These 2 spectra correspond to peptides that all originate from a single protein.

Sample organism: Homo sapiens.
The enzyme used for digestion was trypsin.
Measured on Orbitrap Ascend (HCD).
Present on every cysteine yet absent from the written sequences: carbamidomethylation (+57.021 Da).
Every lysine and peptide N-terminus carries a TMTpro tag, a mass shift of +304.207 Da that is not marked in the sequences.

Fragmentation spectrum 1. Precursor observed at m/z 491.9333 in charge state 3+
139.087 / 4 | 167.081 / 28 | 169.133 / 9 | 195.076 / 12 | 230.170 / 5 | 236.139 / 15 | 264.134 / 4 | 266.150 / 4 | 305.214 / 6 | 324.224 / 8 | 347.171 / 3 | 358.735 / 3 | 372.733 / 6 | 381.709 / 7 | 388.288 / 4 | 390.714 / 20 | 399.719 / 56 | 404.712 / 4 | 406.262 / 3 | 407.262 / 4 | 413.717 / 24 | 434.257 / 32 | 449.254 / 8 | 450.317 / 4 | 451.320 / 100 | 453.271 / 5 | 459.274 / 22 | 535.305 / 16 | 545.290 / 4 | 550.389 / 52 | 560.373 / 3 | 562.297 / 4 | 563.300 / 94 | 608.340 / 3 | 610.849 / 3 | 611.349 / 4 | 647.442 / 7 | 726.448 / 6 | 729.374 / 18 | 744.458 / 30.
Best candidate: EEPS(ph)PVK
Estimated confidence: 99%
Marked peaks: 305.21 = intact tag; 324.22 = y3++; 358.74 = y4-H3PO4++; 406.26 = a1+; 407.26 = y5-H3PO4++; 434.26 = b1+; 451.32 = y1+; 459.27 = prec-H3PO4+++; 535.31 = a2+; 545.29 = b2-H2O+; 550.39 = y2+; 563.30 = b2+; 647.44 = y3+; 729.37 = b4-H3PO4+

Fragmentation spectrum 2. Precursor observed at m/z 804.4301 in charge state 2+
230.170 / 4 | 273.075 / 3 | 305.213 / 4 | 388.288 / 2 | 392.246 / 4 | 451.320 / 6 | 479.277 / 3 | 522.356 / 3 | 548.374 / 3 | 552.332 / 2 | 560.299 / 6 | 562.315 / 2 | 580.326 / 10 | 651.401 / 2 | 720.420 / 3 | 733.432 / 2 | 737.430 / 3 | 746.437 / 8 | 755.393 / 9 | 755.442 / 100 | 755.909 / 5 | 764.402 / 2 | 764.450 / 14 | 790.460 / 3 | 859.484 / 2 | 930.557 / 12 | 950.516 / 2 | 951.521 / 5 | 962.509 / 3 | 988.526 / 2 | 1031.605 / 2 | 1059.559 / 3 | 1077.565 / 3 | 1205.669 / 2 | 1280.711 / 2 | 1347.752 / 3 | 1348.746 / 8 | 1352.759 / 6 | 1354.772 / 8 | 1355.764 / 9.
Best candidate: SSTPLS(ph)EAK
Estimated confidence: 99%
Marked peaks: 305.21 = intact tag; 392.25 = b1+; 451.32 = y1+; 479.28 = b2+; 522.36 = y2+; 552.33 = a3+; 562.32 = b3-H2O+; 580.33 = b3+; 651.40 = y3+; 720.42 = y4-H3PO4+; 755.44 = prec-H3PO4++; 790.46 = b5+; 859.48 = b6-H3PO4+; 930.56 = y6-H3PO4+; 988.53 = b7-H3PO4+; 1031.61 = y7-H3PO4+; 1059.56 = b8-H3PO4+

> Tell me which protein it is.
Microtubule-associated protein 1B (MAP1B, P46821).